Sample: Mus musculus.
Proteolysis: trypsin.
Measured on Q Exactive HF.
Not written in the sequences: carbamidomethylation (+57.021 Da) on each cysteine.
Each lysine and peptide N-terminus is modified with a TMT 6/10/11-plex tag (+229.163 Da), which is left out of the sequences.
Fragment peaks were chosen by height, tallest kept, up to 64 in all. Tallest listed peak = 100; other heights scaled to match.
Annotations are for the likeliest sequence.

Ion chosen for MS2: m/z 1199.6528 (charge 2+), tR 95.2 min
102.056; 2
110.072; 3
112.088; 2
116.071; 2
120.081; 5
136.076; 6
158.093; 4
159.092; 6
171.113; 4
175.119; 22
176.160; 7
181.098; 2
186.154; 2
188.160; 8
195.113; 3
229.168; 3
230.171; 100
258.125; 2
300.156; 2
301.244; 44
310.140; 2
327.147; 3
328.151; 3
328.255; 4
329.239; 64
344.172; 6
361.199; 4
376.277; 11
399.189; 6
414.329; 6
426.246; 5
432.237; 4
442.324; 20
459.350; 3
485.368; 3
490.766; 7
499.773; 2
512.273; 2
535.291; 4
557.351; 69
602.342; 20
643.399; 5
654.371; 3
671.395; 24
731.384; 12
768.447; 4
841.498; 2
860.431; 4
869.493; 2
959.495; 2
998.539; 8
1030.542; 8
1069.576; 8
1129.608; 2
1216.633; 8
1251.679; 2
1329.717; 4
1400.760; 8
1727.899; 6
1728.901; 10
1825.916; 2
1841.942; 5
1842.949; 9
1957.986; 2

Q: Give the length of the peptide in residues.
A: Residues: 20.

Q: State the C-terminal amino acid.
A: R (arginine).

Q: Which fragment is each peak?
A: y1 +R 175.12; y2 +W 361.20; y3 +A 432.24; y5 +GL 602.34; y6 +E 731.38; y7 +E 860.43; y8 +V 959.50; y9 +A 1030.54; y10 +V 1129.61; y11 +S 1216.63; y12 +L 1329.72; y13 +A 1400.76; y16 +PTE 1727.90; y17 +N 1841.94; b1 +V 329.24; b2 +I 442.32; b3 +D 557.35; b4 +N 671.40; b5 +P 768.45; b6 +T 869.49; b7 +E 998.54; b8 +A 1069.58; y1-NH3 158.09; y2-NH3 344.17; b4-NH3 654.37; b10-H2O 1251.68; a1 301.24; a2 414.33; a4 643.40; a6 841.50; int(VA) 171.11; int(AW) 258.13; int(AVE) 300.16; int(PTE-H2O) 310.14; int(PTE) 328.15; int(PTEA) 399.19; int(PTEAL) 512.27; E immonium 102.06; R-NH3 immonium 112.09; W immonium 159.09; tag ion 230.17; y16 iso1 1728.90; y17 iso1 1842.95

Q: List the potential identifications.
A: VIDNPTEALSVAVEEGLAWR
How sure: confident, 99%

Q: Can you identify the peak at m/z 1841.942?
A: Identity of m/z 1841.942: y17 - the last 17 residues (NPTEALSVAVEEGLAWR), charge 1+.

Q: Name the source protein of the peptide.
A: Growth factor receptor-bound protein 14 (Grb14, Q9JLM9), residues 386 to 405.

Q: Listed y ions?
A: y1, y2, y3, y5, y6, y7, y8, y9, y10, y11, y12, y13, y16 and y17.